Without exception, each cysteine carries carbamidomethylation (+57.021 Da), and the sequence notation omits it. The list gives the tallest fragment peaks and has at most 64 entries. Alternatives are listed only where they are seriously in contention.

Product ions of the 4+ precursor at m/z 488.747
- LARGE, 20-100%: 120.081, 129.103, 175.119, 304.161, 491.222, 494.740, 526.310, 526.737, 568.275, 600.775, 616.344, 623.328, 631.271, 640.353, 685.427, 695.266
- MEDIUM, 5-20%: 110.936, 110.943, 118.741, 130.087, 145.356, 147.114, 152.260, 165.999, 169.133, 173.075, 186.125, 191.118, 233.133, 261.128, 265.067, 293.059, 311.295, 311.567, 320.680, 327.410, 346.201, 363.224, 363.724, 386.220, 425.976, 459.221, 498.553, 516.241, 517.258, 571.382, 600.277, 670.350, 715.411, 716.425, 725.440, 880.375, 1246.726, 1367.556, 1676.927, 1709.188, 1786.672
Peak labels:
* 120.081 = imm. F
* 175.119 = y1
* 186.125 = internal-GK
* 191.118 = b3-NH3(2+)
* 304.161 = y2
* 320.680 = b5(2+)
* 459.221 = y8-CH4SO(2+)
* 491.222 = y8(2+)
* 494.740 = y9-CH4SO(2+)
* 516.241 = y4-CH4SO
* 526.310 = b4
* 526.737 = y9(2+)
* 568.275 = y10-CH4SO(2+)
* 600.277 = y10(2+)
* 600.775 = y10(2+) M+1
* 623.328 = b5-NH3
* 631.271 = y5-CH4SO
* 640.353 = b5
* 695.266 = y5
* 880.375 = y7
Match: QRLQNIFATGKDM[Oxidation]EER (almost certain)
Calculated mass: 1950.9582 Da; Residues the ladder does not order: Q1-Q4, G10-K11, D12-E14

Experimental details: Organism: Homo sapiens. The sample was digested using trypsin. Fragmentation type: HCD.